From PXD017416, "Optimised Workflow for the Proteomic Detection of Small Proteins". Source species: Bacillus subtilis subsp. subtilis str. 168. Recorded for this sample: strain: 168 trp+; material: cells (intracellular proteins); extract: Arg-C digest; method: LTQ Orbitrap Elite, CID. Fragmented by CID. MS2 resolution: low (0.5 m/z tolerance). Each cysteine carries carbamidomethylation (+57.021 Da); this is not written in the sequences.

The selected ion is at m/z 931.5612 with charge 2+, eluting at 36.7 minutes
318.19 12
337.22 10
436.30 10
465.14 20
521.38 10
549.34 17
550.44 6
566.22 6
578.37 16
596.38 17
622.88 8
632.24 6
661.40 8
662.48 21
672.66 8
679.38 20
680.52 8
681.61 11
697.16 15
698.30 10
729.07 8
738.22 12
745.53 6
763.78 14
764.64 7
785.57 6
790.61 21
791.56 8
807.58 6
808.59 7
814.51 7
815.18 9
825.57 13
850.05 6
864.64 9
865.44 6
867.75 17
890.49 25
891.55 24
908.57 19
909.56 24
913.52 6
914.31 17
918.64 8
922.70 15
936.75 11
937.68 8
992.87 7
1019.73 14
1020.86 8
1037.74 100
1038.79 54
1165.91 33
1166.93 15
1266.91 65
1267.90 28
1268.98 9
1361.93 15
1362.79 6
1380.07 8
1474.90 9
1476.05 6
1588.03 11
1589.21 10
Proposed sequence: SFTFITKTPPAAVLLKK - 99%
Modified residues: none
Share of listed intensity explained: 62%
Bonds covered: 8 of 16
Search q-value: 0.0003
Taxon: Bacillus subtilis
Neutral mass: 1861.108 Da
Stretches of unproven order: S1-F2, T3-F4, P9-L14
Annotation: [(318.19, "b3-18"), (578.37, "b5-18"), (596.38, "b5"), (679.38, "b6-18"), (680.52, "b6-18 13C"), (681.61, "b13(2+) or y13-18(2+)"), (738.22, "b14(2+)"), (807.58, "b7-18"), (808.59, "b7-17"), (814.51, "y15(2+)"), (825.57, "b7"), (908.57, "b8-18"), (909.56, "b8-17"), (918.64, "y9-18"), (922.70, "p-18(2+)"), (936.75, "y9"), (937.68, "y9 13C"), (1019.73, "y10-18"), (1020.86, "y10-18 13C"), (1037.74, "y10"), (1038.79, "y10 13C"), (1165.91, "y11"), (1166.93, "y11 13C"), (1266.91, "y12"), (1267.90, "y12 13C"), (1361.93, "b13 or y13-18"), (1380.07, "y13"), (1474.90, "b14"), (1476.05, "b14 13C"), (1588.03, "b15"), (1589.21, "b15 13C")]